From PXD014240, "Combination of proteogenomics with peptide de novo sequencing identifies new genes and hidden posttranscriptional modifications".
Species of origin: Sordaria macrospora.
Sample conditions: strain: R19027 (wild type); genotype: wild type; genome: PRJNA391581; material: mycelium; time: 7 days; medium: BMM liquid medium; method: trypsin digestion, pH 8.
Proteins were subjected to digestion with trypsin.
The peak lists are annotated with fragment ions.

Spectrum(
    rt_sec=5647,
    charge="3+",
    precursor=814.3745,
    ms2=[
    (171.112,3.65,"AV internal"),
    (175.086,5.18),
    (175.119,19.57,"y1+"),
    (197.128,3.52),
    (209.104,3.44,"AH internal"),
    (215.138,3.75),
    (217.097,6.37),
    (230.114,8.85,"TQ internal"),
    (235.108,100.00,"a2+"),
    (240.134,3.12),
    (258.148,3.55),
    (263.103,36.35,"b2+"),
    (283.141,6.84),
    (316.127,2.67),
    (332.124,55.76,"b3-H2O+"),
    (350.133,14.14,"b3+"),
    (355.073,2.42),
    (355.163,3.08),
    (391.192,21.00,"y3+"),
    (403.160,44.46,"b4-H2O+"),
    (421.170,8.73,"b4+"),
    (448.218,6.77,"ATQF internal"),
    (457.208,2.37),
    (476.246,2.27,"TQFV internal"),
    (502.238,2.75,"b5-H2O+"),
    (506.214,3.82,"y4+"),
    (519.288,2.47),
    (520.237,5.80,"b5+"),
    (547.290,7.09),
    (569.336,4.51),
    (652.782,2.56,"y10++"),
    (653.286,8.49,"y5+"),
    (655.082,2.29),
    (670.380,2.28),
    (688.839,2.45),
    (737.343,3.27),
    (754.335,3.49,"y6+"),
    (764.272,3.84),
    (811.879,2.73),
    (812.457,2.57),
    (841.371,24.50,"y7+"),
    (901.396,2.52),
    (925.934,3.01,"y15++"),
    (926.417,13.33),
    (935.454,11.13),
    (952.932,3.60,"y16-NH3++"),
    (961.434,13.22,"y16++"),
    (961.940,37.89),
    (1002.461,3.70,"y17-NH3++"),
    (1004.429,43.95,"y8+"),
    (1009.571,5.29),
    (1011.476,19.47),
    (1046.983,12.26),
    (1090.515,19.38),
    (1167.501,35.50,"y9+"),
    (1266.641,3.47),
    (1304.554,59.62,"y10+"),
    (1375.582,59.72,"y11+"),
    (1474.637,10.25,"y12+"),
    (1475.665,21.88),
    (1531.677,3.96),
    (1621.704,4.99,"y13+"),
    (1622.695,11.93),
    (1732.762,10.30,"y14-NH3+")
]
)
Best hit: DFSAVATQFVAHYYSTFDTDR
Match probability: 99%
Chemical formula: C111H153N27O36 | Theoretical neutral mass: 2440.0972 Da | Precursor error: +1.8 ppm | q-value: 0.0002 | From protein: Nuclear transport factor 2 (SMACR_03394, A0A8S8ZU32) | Organism: Sordaria macrospora | Observed mass: 2440.102 Da | Order not fixed by the main ion series: D1-F2, T7-Q8, T19-D20